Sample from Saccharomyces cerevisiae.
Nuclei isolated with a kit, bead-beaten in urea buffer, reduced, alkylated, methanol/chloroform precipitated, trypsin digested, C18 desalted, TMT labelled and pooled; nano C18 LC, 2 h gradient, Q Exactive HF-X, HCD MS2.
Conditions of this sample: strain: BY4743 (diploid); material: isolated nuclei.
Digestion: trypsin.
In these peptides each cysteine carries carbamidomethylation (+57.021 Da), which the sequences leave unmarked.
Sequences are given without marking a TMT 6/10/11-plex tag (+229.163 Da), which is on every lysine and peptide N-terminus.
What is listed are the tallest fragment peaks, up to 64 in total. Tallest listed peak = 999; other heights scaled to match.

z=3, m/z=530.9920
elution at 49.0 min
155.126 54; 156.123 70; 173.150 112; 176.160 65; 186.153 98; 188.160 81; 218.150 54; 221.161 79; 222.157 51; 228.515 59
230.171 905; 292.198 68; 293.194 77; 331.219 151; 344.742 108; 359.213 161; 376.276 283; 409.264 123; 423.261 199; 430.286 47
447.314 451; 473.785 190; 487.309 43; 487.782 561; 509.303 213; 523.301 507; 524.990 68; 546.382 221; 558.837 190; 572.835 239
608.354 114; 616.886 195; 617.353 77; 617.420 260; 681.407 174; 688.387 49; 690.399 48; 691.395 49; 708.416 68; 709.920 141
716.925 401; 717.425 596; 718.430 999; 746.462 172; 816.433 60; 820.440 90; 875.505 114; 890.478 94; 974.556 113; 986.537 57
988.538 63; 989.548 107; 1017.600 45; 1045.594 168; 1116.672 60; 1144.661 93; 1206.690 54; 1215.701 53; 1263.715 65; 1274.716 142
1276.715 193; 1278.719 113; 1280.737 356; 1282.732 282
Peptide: EKEEAVAK
Assignment confidence: very high, 99%
Other contenders: none close
Molecular formula: C62[13C]12H126N13[15N]3O21
Monoisotopic mass: 1589.9597 Da
Error: -3.5 ppm
Explained intensity: 46%
Cleavages seen: 7 of 7
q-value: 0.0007
Neutral mass: 1589.954 Da
Specificity: one end was not made by the enzyme
Order not fixed by the main ion series: none
Fragment annotation: intact tag at 230.171, a1 at 331.219, b1 at 359.213, y1 at 376.276, b3^2 at 423.261, y2-NH3 at 430.286, y2 at 447.314, b4^2 at 487.782, b5^2 at 523.301, prec-H2O^3 at 524.990, y3 at 546.382, b6^2 at 572.835, b7^2 at 608.354, y7^2 at 616.886, y4 at 617.420, y5 at 746.462, y6 at 875.505, b4 at 974.556, a5 at 1017.600, b5 at 1045.594, a6 at 1116.672, b6 at 1144.661, b7 at 1215.701